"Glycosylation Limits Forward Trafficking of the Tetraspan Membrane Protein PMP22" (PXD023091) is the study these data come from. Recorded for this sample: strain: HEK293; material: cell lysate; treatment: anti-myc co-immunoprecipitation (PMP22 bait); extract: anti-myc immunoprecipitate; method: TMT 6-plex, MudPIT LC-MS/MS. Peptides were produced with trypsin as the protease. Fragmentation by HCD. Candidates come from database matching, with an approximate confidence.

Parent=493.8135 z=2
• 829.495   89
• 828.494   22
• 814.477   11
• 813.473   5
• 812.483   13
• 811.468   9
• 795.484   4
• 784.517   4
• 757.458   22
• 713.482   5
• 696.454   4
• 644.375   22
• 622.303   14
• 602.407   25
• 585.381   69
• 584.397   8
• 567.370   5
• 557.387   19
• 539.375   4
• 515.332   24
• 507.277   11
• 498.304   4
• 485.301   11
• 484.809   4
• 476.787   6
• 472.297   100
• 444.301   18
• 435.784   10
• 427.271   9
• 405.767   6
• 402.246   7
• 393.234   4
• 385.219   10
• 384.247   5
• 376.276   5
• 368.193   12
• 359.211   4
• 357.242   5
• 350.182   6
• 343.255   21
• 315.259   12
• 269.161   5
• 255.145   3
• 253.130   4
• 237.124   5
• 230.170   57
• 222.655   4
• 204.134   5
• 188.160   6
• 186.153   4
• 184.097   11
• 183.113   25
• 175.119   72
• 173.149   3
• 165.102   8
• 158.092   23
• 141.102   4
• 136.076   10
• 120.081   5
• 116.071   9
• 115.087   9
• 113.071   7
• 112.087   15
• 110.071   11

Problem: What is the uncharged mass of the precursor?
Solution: 985.612 Da, i.e. (m/z − 1.00728) × 2.

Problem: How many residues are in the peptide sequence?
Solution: 7 residues long.

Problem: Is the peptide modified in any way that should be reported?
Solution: Yes. Present: a TMT 6/10/11-plex tag on the N-terminus.

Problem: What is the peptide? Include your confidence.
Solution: [TMT6plex]-LELGLGR - very likely, 85% / anything else - long shot, 15%

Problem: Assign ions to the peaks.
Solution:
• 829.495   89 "unknown"
• 828.494   22 "unknown"
• 814.477   11 "unknown"
• 813.473   5 "unknown"
• 812.483   13 "unknown"
• 811.468   9 "unknown"
• 795.484   4 "unknown"
• 784.517   4 "unknown"
• 757.458   22 "unknown"
• 713.482   5 "unknown"
• 696.454   4 "unknown"
• 644.375   22 "y6+"
• 622.303   14 "unknown"
• 602.407   25 "unknown"
• 585.381   69 "b3+"
• 584.397   8 "unknown"
• 567.370   5 "b3-H2O+"
• 557.387   19 "a3+"
• 539.375   4 "unknown"
• 515.332   24 "y5+"
• 507.277   11 "unknown"
• 498.304   4 "y5-NH3+"
• 485.301   11 "parent-NH3++"
• 484.809   4 "parent-H2O++"
• 476.787   6 "unknown"
• 472.297   100 "b2+"
• 444.301   18 "a2+"
• 435.784   10 "unknown"
• 427.271   9 "unknown"
• 405.767   6 "unknown"
• 402.246   7 "y4+"
• 393.234   4 "unknown"
• 385.219   10 "y4-NH3+"
• 384.247   5 "unknown"
• 376.276   5 "unknown"
• 368.193   12 "unknown"
• 359.211   4 "unknown"
• 357.242   5 "unknown"
• 350.182   6 "unknown"
• 343.255   21 "b1+"
• 315.259   12 "a1+"
• 269.161   5 "unknown"
• 255.145   3 "unknown"
• 253.130   4 "unknown"
• 237.124   5 "unknown"
• 230.170   57 "cleaved tag"
• 222.655   4 "unknown"
• 204.134   5 "unknown"
• 188.160   6 "unknown"
• 186.153   4 "unknown"
• 184.097   11 "unknown"
• 183.113   25 "unknown"
• 175.119   72 "y1+"
• 173.149   3 "unknown"
• 165.102   8 "unknown"
• 158.092   23 "y1-NH3+"
• 141.102   4 "unknown"
• 136.076   10 "unknown"
• 120.081   5 "unknown"
• 116.071   9 "unknown"
• 115.087   9 "unknown"
• 113.071   7 "unknown"
• 112.087   15 "imm(R-NH3)"
• 110.071   11 "unknown"

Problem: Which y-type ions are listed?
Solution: y1, y4, y5 and y6.